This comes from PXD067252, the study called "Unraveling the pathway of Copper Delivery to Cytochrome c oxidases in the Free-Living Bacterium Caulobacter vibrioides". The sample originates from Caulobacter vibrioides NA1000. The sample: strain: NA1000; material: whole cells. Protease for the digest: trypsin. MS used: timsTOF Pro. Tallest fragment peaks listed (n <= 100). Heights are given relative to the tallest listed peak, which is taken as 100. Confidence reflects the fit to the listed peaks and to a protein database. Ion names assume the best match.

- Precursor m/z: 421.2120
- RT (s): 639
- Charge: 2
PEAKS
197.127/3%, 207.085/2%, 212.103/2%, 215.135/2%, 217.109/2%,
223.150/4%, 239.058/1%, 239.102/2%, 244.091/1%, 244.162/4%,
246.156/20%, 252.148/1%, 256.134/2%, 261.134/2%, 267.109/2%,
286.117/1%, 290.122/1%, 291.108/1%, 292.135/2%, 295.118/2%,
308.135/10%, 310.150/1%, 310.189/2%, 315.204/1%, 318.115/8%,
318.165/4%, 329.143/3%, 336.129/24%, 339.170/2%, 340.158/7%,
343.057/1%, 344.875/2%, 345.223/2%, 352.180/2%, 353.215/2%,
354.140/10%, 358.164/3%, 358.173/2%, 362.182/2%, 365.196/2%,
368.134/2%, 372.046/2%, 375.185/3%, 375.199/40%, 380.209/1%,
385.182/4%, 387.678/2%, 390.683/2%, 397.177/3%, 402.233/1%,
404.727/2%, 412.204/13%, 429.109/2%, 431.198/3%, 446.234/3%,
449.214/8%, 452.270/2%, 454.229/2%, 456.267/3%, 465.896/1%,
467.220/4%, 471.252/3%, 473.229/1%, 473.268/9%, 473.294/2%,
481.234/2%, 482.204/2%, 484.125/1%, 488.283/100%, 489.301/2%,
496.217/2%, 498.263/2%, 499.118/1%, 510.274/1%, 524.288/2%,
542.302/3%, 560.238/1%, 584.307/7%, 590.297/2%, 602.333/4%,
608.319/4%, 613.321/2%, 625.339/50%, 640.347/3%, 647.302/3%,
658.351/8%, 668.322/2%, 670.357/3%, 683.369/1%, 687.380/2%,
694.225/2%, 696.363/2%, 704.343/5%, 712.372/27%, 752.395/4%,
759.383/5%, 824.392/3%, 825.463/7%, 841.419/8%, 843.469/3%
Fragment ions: 246.156 (y2), 336.129 (b3-H2O), 354.140 (b3), 358.173 (y3-NH3), 375.199 (y3), 412.204 (parent-H2O^2), 449.214 (b4-H2O), 467.220 (b4), 471.252 (y4-NH3), 488.283 (y4), 608.319 (y5-NH3), 625.339 (y5), 712.372 (y6), 841.419 (parent)
Putative IDs:
  ESHLEAR: firm, 98%
PTMs: none; Molecular formula: C34H56N12O13; Termini: one end was not made by the enzyme